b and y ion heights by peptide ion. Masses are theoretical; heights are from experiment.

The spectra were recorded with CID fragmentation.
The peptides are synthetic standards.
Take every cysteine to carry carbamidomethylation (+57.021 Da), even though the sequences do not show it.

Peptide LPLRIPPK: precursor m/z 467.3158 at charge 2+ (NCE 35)
147.113|2 y1
211.144|5 b2
227.655|2 y4++
244.166|8 y2
297.210|2 b5++
324.228|3 b3
341.218|33 y3
345.737|20 b6++
362.247|4 y6++
394.263|19 b7++
410.774|100 y7++
454.302|7 y4
480.329|14 b4
593.413|41 b5
610.404|5 y5
690.466|9 b6
723.488|13 y6
787.519|2 b7
820.540|8 y7

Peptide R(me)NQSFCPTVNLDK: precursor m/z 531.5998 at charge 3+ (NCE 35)
207.116|4 b3++
250.632|2 b4++
262.140|3 y2
285.167|2 b2
294.671|1 y5++
324.167|13 b5++
345.195|1 y6++
375.224|2 y3
393.721|42 y7++
404.182|100 b6++
413.226|7 b3
452.708|4 b7++
473.737|38 y8++
489.267|8 y4
500.258|16 b4
503.232|28 b8++
547.271|3 y9++
552.766|2 b9++
588.335|4 y5
590.787|2 y10++
609.788|1 b10++
647.326|24 b5
654.816|1 y11++
666.330|7 b11++
689.383|3 y6
723.843|3 b12++
786.436|84 y7
807.357|19 b6
946.466|14 y8

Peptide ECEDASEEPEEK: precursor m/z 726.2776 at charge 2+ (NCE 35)
276.155|4 y2
290.081|4 b2
405.198|2 y3
419.123|2 b3
502.251|100 y4
517.220|6 y9++
534.150|1 b4
581.741|1 y10++
605.187|7 b5
631.293|46 y5
661.756|2 y11++
692.219|3 b6
760.336|27 y6
821.262|6 b7
847.368|66 y7
918.405|16 y8
950.304|17 b8
1033.432|18 y9
1162.475|13 y10
1176.400|2 b10
1305.442|3 b11

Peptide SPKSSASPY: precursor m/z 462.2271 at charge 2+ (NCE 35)
185.092|1 b2
279.134|100 y2
279.648|12 b6++
313.187|2 b3
366.166|12 y3
371.690|16 b8++
418.711|2 y8++
558.288|11 b6
611.267|3 y6
645.320|100 b7
739.362|1 y7

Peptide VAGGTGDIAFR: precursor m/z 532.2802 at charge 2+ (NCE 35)
171.113|17 b2
175.119|19 y1
228.134|6 b3
285.156|5 b4
322.187|20 y2
339.682|2 y6++
386.203|29 b5
390.206|5 y7++
393.224|25 y3
418.717|7 y8++
443.225|5 b6
447.227|22 y9++
482.746|37 y10++
506.309|21 y4
558.252|9 b7
621.336|15 y5
671.336|8 b8
678.357|86 y6
742.373|8 b9
779.405|19 y7
836.426|17 y8
889.441|5 b10
893.448|100 y9
964.485|11 y10

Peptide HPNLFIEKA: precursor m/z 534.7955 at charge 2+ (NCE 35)
218.150|16 y2
235.119|36 b2
347.193|10 y3
360.718|1 y6++
417.740|5 y7++
426.224|7 b7++
460.277|5 y4
462.246|4 b4
466.266|100 y8++
490.272|59 b8++
607.345|4 y5
609.314|10 b5
720.429|8 y6
722.398|34 b6
834.472|55 y7
851.441|67 b7
931.525|50 y8

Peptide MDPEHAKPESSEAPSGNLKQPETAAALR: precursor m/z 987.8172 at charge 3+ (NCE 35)
602.362|1 y6
681.266|4 b6
776.926|2 y15++
809.361|2 b7
812.444|5 y16++
828.457|15 y8
876.966|2 y17++
906.414|100 b8
939.420|4 b18++
956.516|8 y9
963.998|2 y19++
1003.468|1 b19++
1067.497|3 b20++
1077.045|26 y21++
1084.611|4 y10
1141.093|8 y22++
1176.611|5 y23++
1197.695|2 y11
1245.141|1 y24++
1338.563|2 b12
1409.600|2 b13
1552.844|2 y15